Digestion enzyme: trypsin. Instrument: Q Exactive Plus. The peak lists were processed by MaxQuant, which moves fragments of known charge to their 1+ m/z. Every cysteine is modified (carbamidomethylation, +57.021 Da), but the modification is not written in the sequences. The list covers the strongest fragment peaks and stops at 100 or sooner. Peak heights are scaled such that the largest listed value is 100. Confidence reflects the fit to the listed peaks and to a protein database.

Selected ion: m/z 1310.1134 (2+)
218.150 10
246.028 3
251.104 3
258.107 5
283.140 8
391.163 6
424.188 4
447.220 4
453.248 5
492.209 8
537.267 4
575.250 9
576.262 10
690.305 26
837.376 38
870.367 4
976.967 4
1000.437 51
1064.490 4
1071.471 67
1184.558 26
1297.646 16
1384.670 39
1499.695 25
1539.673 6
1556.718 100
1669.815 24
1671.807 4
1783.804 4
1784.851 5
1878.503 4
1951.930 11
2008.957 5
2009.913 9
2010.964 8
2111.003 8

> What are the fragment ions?
218.150  y2
251.104  internal SY
258.107  b3-H2O
283.140  internal PAN
391.163  internal FNE
447.220  y4
453.248  internal PANLG
492.209  b5-H2O
576.262  y5
690.305  y6
837.376  y7
1000.437  y8
1071.471  y9
1184.558  y10
1297.646  y11
1384.670  y12
1499.695  y13
1539.673  y14-NH3
1556.718  y14
1669.815  y15
1951.930  y18
2008.957  y19

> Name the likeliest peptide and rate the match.
TSSYATGPANLGN(+0.98)SLIAYFNENDAK
Confidence: very strong, 98%
Other possibilities: none

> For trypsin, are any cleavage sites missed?
No site was missed.

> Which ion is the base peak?
The peak at m/z 1556.718 comes from y14, that is, the last 14 residues (GNSLIAYFNENDAK), charge 1+.

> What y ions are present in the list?
y2, y4, y5, y6, y7, y8, y9, y10, y11, y12, y13, y14, y15, y18 and y19.